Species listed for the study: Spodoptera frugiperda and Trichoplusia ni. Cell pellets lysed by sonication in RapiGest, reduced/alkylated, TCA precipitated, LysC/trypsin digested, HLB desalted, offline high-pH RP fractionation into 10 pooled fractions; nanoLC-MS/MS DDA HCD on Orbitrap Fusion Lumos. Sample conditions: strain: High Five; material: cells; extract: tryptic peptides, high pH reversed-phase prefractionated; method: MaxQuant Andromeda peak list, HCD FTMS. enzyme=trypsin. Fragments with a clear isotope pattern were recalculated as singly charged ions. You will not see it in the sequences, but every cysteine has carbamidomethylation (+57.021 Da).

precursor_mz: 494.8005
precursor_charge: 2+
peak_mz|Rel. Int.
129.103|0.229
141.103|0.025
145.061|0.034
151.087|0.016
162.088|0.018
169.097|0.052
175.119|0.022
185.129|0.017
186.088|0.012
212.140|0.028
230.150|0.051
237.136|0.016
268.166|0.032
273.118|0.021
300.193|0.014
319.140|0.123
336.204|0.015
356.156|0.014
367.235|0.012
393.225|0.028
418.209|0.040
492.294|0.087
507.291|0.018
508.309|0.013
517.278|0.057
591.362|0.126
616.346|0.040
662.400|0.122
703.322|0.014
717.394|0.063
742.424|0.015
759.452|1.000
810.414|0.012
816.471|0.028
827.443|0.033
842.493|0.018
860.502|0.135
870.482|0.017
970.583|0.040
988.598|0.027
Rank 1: KTPAVVAFR 99%
Modifications: none
Elemental formula: C46H77N13O11
Theoretical neutral mass: 987.5866 Da
Backbone bonds with an ion: 7 of 8
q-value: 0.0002
Neutral mass: 987.586 Da
Order taken from the database: A7-F8
Fragment annotation:
| m/z | ion |
|---|---|
| 759.452 | y7 |
| 860.502 | y8 |
| 591.362 | y5 |
| 662.400 | y6 |
| 492.294 | y4 |
| 169.097 | PA internal |
| 230.150 | b2 |
| 268.166 | PAV internal |
| 212.140 | b2-18 |
| 393.225 | y3 |
| 988.598 | p |
| 141.103 | PA-28 internal |
| 175.119 | y1 |
| 842.493 | y8-18 |
| 742.424 | y7-17 |
| 367.235 | PAVV internal |